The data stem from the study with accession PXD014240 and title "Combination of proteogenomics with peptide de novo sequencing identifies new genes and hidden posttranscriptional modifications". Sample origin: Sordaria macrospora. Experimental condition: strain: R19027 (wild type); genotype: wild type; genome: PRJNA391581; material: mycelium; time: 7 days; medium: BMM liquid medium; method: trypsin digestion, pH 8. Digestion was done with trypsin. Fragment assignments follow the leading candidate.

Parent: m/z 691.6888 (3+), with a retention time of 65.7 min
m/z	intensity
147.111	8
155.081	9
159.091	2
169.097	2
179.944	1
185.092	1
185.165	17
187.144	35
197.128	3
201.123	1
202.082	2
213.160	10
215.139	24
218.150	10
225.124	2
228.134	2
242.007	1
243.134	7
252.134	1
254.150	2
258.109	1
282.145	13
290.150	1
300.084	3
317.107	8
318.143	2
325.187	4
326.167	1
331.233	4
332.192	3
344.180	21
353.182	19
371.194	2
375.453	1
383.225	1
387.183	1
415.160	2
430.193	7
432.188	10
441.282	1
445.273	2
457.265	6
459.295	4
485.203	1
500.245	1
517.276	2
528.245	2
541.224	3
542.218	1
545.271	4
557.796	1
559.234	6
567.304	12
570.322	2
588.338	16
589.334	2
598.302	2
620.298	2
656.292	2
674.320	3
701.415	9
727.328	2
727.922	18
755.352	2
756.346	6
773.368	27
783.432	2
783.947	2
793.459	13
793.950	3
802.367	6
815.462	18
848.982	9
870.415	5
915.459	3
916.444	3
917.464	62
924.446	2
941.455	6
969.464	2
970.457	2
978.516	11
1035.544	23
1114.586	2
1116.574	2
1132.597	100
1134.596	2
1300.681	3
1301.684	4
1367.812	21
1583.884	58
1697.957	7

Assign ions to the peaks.
y1 (147.111) | PG internal (155.081) | PA internal (169.097) | a2 (187.144) | b2-18 (197.128) | y2-17 (201.123) | SN internal (202.082) | b2 (215.139) | y2 (218.150) | LE-18 internal (225.124) | NI internal (228.134) | LE internal (243.134) | EQ internal (258.109) | SND internal (317.107) | PGY internal (318.143) | b3-18 (326.167) | y3 (331.233) | b3 (344.180) | IEQ-18 internal (353.182) | IEQ internal (371.194) | ISND internal (430.193) | PGYN internal (432.188) | y4-18 (441.282) | b4 (457.265) | y4 (459.295) | PGYNI internal (545.271) | y10-18^2 (557.796) | y5-18 (570.322) | y5 (588.338) | y6 (701.415) | b7-18 (755.352) | b7-17 (756.346) | b7 (773.368) | y7 (815.462) | b8 (870.415) | b9 (941.455) | y8 (978.516) | y9 (1035.544) | y10-18 (1114.586) | y10 (1132.597) | y12 (1300.681) | y12 M+1 (1301.684)

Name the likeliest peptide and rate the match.
TLEISNDPAPGYNIEQLAK
Conf.: 99%

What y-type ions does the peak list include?
y1, y2, y3, y4, y5, y6, y7, y8, y9, y10 and y12.